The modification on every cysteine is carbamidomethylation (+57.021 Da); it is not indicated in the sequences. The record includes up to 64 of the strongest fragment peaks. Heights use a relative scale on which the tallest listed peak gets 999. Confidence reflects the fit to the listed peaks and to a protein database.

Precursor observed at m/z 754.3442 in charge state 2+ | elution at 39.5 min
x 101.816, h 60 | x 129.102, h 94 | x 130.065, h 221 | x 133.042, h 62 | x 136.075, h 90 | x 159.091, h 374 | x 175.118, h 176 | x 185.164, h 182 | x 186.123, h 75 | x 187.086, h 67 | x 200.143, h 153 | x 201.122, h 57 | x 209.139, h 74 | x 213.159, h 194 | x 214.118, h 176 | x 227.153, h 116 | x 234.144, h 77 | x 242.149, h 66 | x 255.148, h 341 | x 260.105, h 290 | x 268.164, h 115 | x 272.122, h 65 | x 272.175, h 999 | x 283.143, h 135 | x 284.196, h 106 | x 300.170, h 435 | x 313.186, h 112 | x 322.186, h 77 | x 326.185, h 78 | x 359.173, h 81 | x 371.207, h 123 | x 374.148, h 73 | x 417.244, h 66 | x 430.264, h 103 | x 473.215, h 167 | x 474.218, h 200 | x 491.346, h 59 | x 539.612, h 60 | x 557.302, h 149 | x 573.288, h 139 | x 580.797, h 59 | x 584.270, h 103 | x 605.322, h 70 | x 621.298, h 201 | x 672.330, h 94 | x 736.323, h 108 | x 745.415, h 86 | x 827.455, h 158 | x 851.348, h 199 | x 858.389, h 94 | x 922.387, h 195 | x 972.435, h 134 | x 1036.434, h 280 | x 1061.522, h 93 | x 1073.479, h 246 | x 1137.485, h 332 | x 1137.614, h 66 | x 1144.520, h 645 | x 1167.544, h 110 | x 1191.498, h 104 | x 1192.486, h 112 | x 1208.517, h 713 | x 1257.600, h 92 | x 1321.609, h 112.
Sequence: WLATNADDGM[+15.9949]IER (99%)
PTMs: oxidation on M10
Formula: C63H98N18O23S
Mass error: -2.3 ppm
Share of listed intensity explained: 55%
Bonds covered: 10 of 12
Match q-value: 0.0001
Observed mass: 1506.674 Da
Residues the ladder does not order: G9-M10, I11-E12
Peak identities: 175.118 [y1 +R] | 417.244 [y3 +IE] | 621.298 [y5 +GM[+15.9949]] | 736.323 [y6 +D] | 851.348 [y7 +D] | 922.387 [y8 +A] | 1036.434 [y9 +N] | 1137.485 [y10 +T] | 1208.517 [y11 +A] | 1321.609 [y12 +L] | 300.170 [b2 +WL] | 371.207 [b3 +A] | 557.302 [y5-CH4SO] | 672.330 [y6-CH4SO] | 858.389 [y8-CH4SO] | 972.435 [y9-CH4SO] | 1073.479 [y10-CH4SO] | 1144.520 [y11-CH4SO] | 1191.498 [y11-NH3] | 1257.600 [y12-CH4SO] | 272.175 [a2] | 159.091 [imm(W)]

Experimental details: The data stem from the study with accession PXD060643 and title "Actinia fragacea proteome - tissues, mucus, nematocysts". This one is from Actinia fragacea. Experimental condition: material: nematocysts; extract: SDT buffer protein extract, trypsin digest. The protease here was trypsin. The mass spectrometer was Q Exactive HF.